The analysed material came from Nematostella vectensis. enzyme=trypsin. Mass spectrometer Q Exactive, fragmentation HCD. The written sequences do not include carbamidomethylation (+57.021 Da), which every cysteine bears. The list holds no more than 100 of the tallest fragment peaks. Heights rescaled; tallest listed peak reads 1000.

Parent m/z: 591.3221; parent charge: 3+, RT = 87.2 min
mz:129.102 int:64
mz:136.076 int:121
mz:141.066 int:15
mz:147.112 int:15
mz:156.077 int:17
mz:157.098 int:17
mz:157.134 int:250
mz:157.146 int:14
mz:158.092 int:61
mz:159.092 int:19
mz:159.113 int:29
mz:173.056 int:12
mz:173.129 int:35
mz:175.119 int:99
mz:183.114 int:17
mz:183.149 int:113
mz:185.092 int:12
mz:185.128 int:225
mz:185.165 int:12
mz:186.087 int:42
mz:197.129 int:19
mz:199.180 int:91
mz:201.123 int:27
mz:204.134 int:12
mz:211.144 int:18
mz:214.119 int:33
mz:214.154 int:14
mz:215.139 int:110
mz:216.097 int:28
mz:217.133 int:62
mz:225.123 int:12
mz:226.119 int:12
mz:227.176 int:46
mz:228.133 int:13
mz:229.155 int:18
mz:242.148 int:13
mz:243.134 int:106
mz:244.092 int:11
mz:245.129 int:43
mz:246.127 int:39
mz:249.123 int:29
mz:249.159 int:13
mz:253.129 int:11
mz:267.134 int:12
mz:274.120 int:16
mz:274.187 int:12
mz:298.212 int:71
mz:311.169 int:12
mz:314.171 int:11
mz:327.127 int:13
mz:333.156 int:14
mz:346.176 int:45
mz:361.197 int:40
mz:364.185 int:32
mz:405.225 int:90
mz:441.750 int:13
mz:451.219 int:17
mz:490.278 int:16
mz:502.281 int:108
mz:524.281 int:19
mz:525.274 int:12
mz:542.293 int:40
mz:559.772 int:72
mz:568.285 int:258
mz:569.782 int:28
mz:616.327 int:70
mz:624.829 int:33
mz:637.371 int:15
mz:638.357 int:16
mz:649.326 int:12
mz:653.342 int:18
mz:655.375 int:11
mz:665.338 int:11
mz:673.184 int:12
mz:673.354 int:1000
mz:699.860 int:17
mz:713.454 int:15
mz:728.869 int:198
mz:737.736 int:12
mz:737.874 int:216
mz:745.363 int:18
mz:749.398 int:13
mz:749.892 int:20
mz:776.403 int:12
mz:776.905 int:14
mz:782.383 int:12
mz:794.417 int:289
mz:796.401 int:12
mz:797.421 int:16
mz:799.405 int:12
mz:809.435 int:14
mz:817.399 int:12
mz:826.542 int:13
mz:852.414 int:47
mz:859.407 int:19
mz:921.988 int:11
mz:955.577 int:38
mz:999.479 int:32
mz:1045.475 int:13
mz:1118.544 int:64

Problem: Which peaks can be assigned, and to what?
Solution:
y1 +R 175.119
y4 +PFA 490.278
y5 +Y 653.342
y6 +R 809.435
y6(2+) 405.225
y9(2+) +PND 568.285
y10(2+) +I 624.829
y11(2+) +P 673.354
y12(2+) +E 737.874
y13(2+) +I 794.417
b2 +AL 185.128
b3 +I 298.212
y1-17 158.092
y9-17 1118.544
y9-17(2+) 559.772
y12-18(2+) 728.869
a2 157.134
int(PI-28) 183.149
int(LI-28) 199.180
int(PI) 211.144
int(IE-28) 215.139
int(PF-28) 217.133
int(IE-18) 225.123
int(LI) 227.176
int(IE) 243.134
int(PF) 245.129
int(PND) 327.127
imm Y 136.076

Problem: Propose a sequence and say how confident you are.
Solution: ALIEPIPNDRYPFAR - confident, 99%

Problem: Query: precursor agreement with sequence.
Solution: Calculated m/z: 591.3212; error: +1.6 ppm.

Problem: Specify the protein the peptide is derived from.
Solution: Uncharacterized protein (NEMVEDRAFT_v1g243995, A7SAL8), residues 74 to 88.